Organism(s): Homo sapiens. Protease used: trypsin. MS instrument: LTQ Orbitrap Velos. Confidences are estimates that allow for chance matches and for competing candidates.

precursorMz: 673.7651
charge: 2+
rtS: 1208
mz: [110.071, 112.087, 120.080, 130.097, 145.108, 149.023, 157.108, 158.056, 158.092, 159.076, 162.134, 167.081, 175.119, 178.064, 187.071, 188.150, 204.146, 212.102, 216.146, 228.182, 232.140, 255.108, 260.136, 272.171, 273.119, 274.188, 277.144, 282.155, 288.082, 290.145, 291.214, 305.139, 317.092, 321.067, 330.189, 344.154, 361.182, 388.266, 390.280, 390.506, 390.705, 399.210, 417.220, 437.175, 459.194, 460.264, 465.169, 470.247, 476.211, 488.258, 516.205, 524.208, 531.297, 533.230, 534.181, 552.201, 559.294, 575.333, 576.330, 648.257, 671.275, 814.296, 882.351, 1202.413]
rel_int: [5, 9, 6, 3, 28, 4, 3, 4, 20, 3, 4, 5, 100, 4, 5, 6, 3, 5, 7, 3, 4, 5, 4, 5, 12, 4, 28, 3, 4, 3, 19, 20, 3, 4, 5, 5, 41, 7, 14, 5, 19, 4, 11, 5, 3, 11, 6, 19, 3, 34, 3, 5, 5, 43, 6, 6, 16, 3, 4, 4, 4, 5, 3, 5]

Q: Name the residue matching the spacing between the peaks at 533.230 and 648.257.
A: The distance between the peaks is 115.027, which fits the residue mass of aspartate (D), 115.027.

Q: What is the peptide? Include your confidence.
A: (+144.10)-C(+57.02)C(+57.02)SFDGDADR
Estimated probability: 99%

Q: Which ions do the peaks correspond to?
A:
  112.087 immonium R-NH3
  120.080 immonium F
  145.108 cleaved tag
  157.108 y1-H2O
  158.092 y1-NH3
  159.076 internal DA-CO
  175.119 y1
  187.071 internal DA
  273.119 y2-NH3
  277.144 a1
  288.082 internal DGD
  290.145 y2
  305.139 b1
  344.154 y3-NH3
  361.182 y3
  437.175 a2
  465.169 b2
  476.211 y4
  516.205 y5-NH3
  524.208 a3
  533.230 y5
  552.201 b3
  648.257 y6
  814.296 b5
  882.351 y8

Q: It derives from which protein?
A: Phosphoacetylglucosamine mutase (PGM3, O95394), residues 272 to 281.

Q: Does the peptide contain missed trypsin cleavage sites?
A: The peptide contains none.

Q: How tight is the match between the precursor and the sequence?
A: Calculated m/z 673.7647 implies an error of +0.6 ppm.

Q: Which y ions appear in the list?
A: y1, y2, y3, y4, y5, y6 and y8.